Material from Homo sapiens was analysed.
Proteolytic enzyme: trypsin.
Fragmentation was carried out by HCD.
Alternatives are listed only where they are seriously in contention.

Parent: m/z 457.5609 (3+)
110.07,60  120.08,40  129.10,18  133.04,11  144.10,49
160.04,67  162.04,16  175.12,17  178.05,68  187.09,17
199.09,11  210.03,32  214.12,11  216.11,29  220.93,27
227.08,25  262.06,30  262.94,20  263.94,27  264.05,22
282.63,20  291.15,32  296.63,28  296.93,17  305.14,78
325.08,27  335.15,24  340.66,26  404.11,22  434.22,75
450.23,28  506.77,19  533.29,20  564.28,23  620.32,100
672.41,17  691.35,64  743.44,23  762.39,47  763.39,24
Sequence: (cam)-WDLHAASVVC(cam)R (fair, 75%) / WD(cam)LHAASVVC(cam)R (speculative, 5%)
Peak annotations for the leading candidate:
110.07,60 [immonium H]  120.08,40 [n/a]  129.10,18 [n/a]  133.04,11 [immonium C(cam)]  144.10,49 [n/a]
160.04,67 [n/a]  162.04,16 [n/a]  175.12,17 [y1]  178.05,68 [n/a]  187.09,17 [n/a]
199.09,11 [n/a]  210.03,32 [n/a]  214.12,11 [n/a]  216.11,29 [a1]  220.93,27 [n/a]
227.08,25 [n/a]  262.06,30 [n/a]  262.94,20 [n/a]  263.94,27 [n/a]  264.05,22 [n/a]
282.63,20 [n/a]  291.15,32 [n/a]  296.63,28 [n/a]  296.93,17 [n/a]  305.14,78 [b4²⁺]
325.08,27 [n/a]  335.15,24 [y2]  340.66,26 [b5²⁺]  404.11,22 [n/a]  434.22,75 [y3]
450.23,28 [y8²⁺]  506.77,19 [y9²⁺]  533.29,20 [y4]  564.28,23 [y10²⁺]  620.32,100 [y5]
672.41,17 [n/a]  691.35,64 [y6]  743.44,23 [n/a]  762.39,47 [y7]  763.39,24 [n/a]